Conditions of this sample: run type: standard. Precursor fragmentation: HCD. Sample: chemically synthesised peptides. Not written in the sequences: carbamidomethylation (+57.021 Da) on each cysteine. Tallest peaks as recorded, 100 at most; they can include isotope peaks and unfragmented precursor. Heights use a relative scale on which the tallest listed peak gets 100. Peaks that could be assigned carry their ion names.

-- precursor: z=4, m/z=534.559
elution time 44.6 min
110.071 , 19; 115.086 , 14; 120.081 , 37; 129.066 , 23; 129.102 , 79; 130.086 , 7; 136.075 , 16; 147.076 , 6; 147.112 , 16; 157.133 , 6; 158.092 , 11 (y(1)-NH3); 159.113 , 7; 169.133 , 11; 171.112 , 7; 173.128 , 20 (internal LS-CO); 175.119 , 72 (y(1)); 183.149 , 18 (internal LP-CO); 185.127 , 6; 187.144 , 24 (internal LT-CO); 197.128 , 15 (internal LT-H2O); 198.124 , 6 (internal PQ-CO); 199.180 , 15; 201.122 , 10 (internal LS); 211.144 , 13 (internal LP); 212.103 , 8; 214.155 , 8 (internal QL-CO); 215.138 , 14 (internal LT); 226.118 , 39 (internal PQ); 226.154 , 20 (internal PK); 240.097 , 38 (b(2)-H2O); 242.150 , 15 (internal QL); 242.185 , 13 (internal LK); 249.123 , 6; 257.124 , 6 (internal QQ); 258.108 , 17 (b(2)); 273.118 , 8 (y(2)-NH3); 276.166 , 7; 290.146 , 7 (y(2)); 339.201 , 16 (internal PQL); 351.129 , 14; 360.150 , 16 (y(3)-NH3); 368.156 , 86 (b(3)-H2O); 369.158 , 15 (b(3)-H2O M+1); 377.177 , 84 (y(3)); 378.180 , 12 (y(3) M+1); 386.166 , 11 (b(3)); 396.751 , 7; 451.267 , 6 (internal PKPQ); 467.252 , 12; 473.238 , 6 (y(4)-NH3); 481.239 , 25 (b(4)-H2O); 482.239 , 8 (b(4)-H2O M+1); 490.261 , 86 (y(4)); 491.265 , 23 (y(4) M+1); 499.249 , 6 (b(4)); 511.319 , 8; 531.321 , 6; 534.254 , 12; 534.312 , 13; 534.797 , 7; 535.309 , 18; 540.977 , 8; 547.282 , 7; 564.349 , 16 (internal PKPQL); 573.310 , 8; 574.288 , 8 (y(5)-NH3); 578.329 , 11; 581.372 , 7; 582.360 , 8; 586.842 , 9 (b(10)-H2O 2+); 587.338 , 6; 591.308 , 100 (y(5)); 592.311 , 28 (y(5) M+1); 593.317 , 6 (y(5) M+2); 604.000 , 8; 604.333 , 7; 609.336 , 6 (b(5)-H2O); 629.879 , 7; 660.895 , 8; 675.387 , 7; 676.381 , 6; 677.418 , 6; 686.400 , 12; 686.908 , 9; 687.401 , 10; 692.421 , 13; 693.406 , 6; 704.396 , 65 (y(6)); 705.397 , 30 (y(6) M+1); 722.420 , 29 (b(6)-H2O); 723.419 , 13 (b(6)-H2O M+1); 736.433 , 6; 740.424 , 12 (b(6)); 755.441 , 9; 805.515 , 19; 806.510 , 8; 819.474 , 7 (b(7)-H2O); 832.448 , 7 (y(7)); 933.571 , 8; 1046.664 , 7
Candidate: EQQLKLPKPQLQLTLSDR 0.99
Explained intensity: 65%; Bond coverage: 11 of 17; Residues the ladder does not order: E1-Q2, K5-L6, P7-L11